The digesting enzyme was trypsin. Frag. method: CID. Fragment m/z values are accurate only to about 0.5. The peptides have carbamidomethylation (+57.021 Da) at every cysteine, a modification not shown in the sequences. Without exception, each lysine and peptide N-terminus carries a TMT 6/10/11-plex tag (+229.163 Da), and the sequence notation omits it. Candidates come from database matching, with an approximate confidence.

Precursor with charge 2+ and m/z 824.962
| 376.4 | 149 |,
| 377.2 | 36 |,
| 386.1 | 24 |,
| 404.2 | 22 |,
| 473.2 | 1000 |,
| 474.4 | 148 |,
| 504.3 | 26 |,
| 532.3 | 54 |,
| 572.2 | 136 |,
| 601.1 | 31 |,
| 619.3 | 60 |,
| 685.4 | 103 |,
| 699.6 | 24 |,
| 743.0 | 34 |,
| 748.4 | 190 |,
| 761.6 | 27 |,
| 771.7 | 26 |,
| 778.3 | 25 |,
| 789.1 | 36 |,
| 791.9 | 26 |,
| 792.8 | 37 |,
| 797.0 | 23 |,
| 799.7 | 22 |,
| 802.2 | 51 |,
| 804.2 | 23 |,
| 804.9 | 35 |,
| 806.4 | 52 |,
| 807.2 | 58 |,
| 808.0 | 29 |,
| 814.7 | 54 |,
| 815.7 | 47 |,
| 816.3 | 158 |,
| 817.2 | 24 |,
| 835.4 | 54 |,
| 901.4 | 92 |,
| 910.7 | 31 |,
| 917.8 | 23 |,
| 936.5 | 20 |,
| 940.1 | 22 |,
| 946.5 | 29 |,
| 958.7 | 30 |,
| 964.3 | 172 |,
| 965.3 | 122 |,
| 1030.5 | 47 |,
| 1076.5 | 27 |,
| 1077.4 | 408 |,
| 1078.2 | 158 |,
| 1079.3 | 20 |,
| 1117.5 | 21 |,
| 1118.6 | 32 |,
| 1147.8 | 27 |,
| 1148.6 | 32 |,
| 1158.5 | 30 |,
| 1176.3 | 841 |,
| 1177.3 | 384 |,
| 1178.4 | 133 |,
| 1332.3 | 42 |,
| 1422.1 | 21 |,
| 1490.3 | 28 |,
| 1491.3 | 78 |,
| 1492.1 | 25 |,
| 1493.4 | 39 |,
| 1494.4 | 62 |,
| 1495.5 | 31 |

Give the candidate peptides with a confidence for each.
SSQSESEIVPK (confidence 0.99)

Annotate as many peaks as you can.
ion	m/z
y1+	376.4
y1+ isotope	377.2
b2-H2O+	386.1
b2+	404.2
y2+	473.2
a3+	504.3
b3+	532.3
y3+	572.2
b4-H2O+	601.1
b4+	619.3
y4+	685.4
b5+	748.4
b6+	835.4
y6+	901.4
a7+	936.5
b7+	964.3
b7+ isotope	965.3
y7+	1030.5
b8+	1077.4
b8+ isotope	1078.2
y8+	1117.5
a9+	1148.6
b9-H2O+	1158.5
b9+	1176.3
b9+ isotope	1177.3

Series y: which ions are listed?
y1, y2, y3, y4, y6, y7 and y8.

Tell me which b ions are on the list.
b2, b3, b4, b5, b6, b7, b8 and b9.

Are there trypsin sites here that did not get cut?
Missed cleavages: none.

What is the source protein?
HBS1-like protein (Hbs1l, Q69ZS7, Mus musculus), residues 147 to 157.